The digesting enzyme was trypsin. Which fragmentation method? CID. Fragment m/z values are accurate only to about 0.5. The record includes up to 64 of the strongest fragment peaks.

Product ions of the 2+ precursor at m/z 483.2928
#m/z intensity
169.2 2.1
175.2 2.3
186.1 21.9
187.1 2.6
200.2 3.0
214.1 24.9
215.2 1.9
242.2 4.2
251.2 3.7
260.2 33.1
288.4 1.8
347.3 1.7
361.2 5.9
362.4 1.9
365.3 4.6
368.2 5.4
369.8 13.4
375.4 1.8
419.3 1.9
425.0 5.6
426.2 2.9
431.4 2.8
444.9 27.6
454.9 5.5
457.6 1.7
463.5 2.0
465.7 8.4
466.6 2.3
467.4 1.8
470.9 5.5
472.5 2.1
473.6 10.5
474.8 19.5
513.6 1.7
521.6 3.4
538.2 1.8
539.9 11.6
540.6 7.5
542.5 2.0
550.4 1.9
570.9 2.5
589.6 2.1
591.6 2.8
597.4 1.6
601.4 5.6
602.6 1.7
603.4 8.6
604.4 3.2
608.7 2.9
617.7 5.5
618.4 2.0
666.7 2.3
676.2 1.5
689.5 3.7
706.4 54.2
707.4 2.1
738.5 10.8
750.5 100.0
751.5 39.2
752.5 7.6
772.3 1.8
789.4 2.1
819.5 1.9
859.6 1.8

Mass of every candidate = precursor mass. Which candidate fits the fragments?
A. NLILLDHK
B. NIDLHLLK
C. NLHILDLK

NLHILDLK, option C.

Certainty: 98%
Labelled peaks:
200.2 → a2
242.2 → y2-H2O
260.2 → y2
365.3 → b3
369.8 → y6²⁺
601.4 → y5
602.6 → y5 13C
706.4 → b6
707.4 → b6 13C
738.5 → y6
819.5 → b7